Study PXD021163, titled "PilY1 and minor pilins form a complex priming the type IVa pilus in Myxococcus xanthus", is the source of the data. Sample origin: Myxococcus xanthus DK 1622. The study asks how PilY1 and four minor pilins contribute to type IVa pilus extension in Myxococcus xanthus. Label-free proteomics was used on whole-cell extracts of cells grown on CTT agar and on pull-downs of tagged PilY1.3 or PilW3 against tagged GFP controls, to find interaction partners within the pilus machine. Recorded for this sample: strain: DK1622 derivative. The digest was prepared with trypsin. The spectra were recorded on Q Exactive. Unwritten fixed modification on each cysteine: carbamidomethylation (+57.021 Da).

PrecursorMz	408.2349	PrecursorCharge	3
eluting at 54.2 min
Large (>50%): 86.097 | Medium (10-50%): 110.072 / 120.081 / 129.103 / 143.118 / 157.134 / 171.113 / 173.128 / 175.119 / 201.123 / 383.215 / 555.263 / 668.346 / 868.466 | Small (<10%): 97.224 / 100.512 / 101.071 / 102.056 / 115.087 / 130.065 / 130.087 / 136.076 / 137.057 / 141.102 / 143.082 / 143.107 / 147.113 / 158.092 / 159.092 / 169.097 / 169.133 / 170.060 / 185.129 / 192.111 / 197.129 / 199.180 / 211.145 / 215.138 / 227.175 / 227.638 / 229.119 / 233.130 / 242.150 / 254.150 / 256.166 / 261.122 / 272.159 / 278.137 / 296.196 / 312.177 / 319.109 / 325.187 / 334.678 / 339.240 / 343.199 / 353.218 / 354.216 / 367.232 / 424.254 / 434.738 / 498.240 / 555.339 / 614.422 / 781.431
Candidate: VAALSLLGDAHR
Conf.: 50%
Close rivals: VAALSLIGDAHR, 50%
I/L variants: identical fragment masses.
Observed mass: 1221.683 Da
Interpreted peaks for the leading candidate:
86.097	imm L/I
110.072	imm H
115.087	internal AA-CO
143.082	internal AA
143.118	a2
157.134	internal AL-CO
158.092	y1-NH3
171.113	b2
173.128	internal LS-CO
175.119	y1
185.129	internal AL
192.111	y3++
199.180	internal LL-CO
201.123	internal LS
227.175	internal LL
242.150	b3
254.150	internal ALS-H2O
256.166	internal AAL
272.159	internal ALS
278.137	y5++
312.177	y2
334.678	y6++
343.199	internal AALS
383.215	y3
424.254	b5-H2O
434.738	y8++
498.240	y4
555.263	y5
668.346	y6
781.431	y7
868.466	y8